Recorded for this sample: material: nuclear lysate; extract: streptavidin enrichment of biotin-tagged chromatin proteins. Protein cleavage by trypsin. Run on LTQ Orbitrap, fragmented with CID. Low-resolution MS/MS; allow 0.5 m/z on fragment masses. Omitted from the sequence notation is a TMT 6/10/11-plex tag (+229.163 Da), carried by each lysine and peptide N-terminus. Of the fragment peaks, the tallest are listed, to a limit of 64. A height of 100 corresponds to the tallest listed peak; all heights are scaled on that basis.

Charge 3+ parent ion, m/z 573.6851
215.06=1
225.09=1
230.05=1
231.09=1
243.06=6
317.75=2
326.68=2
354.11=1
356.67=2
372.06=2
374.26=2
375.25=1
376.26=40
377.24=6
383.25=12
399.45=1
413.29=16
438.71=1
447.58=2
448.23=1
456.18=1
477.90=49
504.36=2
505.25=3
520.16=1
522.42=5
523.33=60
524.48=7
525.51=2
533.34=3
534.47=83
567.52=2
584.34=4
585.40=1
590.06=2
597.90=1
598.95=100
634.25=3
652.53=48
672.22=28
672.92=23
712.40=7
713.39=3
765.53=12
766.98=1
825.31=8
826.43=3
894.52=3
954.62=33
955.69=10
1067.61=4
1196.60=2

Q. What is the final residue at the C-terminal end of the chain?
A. K, lysine.

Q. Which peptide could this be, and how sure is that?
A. ILQQLEIEFK (99%)

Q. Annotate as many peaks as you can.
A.
m/z 598.95: b8²⁺
m/z 534.47: b7²⁺
m/z 523.33: y2
m/z 477.90: b6²⁺
m/z 652.53: y3
m/z 376.26: y1
m/z 954.62: b6
m/z 672.22: b9²⁺
m/z 413.29: b5²⁺
m/z 765.53: y4
m/z 383.25: y4²⁺
m/z 955.69: b6+i
m/z 712.40: b4
m/z 524.48: y2+i
m/z 377.24: y1+i
m/z 1067.61: b7
m/z 584.34: b3
m/z 894.52: y5
m/z 713.39: b4+i
m/z 505.25: y2-H2O
m/z 356.67: b4²⁺
m/z 326.68: y3²⁺
m/z 585.40: b3+i